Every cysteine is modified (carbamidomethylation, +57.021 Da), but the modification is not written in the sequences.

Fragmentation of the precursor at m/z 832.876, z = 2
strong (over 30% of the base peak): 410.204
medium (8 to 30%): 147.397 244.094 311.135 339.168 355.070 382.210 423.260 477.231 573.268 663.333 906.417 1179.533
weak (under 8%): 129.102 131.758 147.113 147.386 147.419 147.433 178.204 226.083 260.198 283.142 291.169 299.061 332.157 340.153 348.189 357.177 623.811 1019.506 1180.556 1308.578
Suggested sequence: ENLECLNESVEGSGK
How sure: high, 99%
Calculated monoisotopic mass: 1663.7359 Da
Cleavages seen: 10 of 14
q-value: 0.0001
Source protein: PITH domain-containing protein GA19395 (LOC113501212, A0A7E5WCE9)
Protein positions: 33-47
Taxon: Trichoplusia ni
Measured neutral mass: 1663.737 Da
Order not shown by the fragments: E1-N2, N7-E8, S9-V10, S13-G14
Peak assignments: 147.113 -> y1, 291.169 -> y3, 348.189 -> y4, 477.231 -> y5, 663.333 -> y7, 906.417 -> y9, 1019.506 -> y10, 1179.533 -> y11, 1308.578 -> y12, 244.094 -> b2, 357.177 -> b3, 129.102 -> y1-H2O, 226.083 -> b2-H2O, 339.168 -> b3-H2O, 340.153 -> b3-NH3

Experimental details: Organisms in this study: Spodoptera frugiperda and Trichoplusia ni. Sample conditions: strain: High Five; material: cells; extract: tryptic peptides, high pH reversed-phase prefractionated; method: MaxQuant Andromeda peak list, HCD FTMS. Protease: trypsin. Fragment m/z values are singly charged equivalents where a charge could be assigned, and as recorded otherwise.